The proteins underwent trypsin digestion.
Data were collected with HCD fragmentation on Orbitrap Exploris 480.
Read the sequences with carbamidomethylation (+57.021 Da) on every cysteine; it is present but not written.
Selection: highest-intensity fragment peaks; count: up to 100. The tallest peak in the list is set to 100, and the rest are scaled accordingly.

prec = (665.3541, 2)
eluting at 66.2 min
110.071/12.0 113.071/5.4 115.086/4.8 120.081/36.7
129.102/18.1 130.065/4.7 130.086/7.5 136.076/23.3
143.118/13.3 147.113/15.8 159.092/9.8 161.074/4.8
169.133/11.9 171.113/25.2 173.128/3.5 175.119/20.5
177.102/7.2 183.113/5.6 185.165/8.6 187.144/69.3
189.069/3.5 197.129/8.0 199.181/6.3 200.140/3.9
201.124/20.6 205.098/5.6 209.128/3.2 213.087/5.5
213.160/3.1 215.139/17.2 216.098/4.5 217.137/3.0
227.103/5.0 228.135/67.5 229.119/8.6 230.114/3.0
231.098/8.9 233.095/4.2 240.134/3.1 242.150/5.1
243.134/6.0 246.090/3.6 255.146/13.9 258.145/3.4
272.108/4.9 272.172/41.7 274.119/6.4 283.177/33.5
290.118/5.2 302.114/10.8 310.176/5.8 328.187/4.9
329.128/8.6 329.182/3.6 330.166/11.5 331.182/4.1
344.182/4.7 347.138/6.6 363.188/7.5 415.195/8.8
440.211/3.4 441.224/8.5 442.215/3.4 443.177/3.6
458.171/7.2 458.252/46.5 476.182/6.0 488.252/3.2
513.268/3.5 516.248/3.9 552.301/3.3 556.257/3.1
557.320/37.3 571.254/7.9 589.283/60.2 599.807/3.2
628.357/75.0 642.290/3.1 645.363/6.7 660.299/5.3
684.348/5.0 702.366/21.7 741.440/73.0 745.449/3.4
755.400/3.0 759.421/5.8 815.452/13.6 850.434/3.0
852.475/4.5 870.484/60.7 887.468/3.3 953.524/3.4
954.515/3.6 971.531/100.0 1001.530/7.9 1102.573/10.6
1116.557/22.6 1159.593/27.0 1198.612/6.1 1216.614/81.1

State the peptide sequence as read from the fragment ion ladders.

Precursor neutral mass is 1328.694 Da (m/z 665.3541, charge state 2+).

y series, read from the C-terminus, starting from water plus a proton (19.018):
y1 175.119: +156.101 = R
y2 272.172: +97.053 = P
y3 458.252: +186.080 = W
y4 557.320: +99.068 = V
y5 628.357: +71.037 = A
y6 741.440: +113.083 = L/I
y7 870.484: +129.044 = E
y8 971.531: +101.047 = T
y9 1102.573: +131.042 = M
y10 1159.593: +57.020 = G
y11 1216.614: +57.021 = G
Last y ion to whole peptide (MH+): 113.09 = L/I

b fragments, read from the N-terminus, starting with one proton (1.007):
b2 171.113: +170.106 = a gap, perhaps A + V, or G + L/I
b3 228.135: +57.022 = G

The peptide in the match is IGGMTELAVWPR, at 1328.691 Da by calculation. Caveat: nothing in these steps tells L from I.

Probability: 99%
Assignments: y1 +R at 175.119 | y2 +P at 272.172 | y3 +W at 458.252 | y4 +V at 557.320 | y5 +A at 628.357 | y6 +L at 741.440 | y7 +E at 870.484 | y8 +T at 971.531 | y9 +M at 1102.573 | y10 +G at 1159.593 | y11 +G at 1216.614 | b2 +IG at 171.113 | b3 +G at 228.135 | y2-NH3 at 255.146 | y3-NH3 at 441.224 | y7-H2O at 852.475 | y8-H2O at 953.524 | y11-H2O at 1198.612 | y11-H2O²⁺ at 599.807 | b5-H2O at 442.215 | b6-H2O at 571.254 | a2 at 143.118 | a3 at 200.140 | GM-CO internal at 161.074 | GM internal at 189.069 | TE-H2O internal at 213.087 | TE internal at 231.098 | MT internal at 233.095 | EL internal at 243.134 | GGM internal at 246.090 | GMT-H2O internal at 272.108 | GMT internal at 290.118 | TEL internal at 344.182 | GGMT internal at 347.138 | immonium W at 159.092
Probably mixed in: TIDWLLPESEK, charge 2, m/z 665.85; its peaks: y1 at 147.113 | b2 at 215.139 | b3 at 330.166 | y3 at 363.188 | b4 at 516.248 | y5 at 589.283 | y6 at 702.366 | y7 at 815.452 | y8 at 1001.530 | y9 at 1116.557